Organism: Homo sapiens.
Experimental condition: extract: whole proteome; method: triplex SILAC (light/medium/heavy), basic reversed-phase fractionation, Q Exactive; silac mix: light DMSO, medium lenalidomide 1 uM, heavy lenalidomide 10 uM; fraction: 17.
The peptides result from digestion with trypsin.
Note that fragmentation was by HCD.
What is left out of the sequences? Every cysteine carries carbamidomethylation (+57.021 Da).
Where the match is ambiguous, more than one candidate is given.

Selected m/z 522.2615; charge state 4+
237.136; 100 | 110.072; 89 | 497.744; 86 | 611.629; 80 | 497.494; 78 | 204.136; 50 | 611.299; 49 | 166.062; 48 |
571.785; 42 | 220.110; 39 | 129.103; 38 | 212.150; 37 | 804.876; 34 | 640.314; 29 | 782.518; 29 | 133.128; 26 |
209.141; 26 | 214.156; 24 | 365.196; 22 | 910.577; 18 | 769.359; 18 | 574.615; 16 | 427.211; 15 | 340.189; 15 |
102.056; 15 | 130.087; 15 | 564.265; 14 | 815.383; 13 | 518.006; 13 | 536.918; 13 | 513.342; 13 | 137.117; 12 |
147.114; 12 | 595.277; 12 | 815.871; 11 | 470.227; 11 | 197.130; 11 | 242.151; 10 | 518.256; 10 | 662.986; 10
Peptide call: VHQIAEEHGLRHDSSGEGK
Reliability: almost certain, 99%
Theoretical neutral mass: 2084.9988 Da
Error: +8.7 ppm
Explained intensity: 66%
Cleavages seen: 11 of 18
Protein's organism: Homo sapiens
Neutral mass: 2085.017 Da
Order not fixed by the main ion series: G9-D13, S14-E17
Fragment matches: 102.06: immonium E, 110.07: immonium H, 129.10: y1-H2O, 130.09: y1-NH3, 147.11: y1, 204.14: y2, 209.14: a2, 214.16: internal QI-CO, 237.14: b2, 242.15: internal QI, 365.20: b3, 427.21: y12^3+, 470.23: y13^3+, 497.49: y18^4+, 497.74: y18^4+ isotope, 518.01: precursor-NH3^4+, 518.26: precursor-NH3^4+ isotope, 536.92: y15^3+, 564.27: y6, 571.79: y11^2+, 574.62: y16^3+, 640.31: y12^2+, 662.99: y18^3+, 769.36: y14^2+, 804.88: y15^2+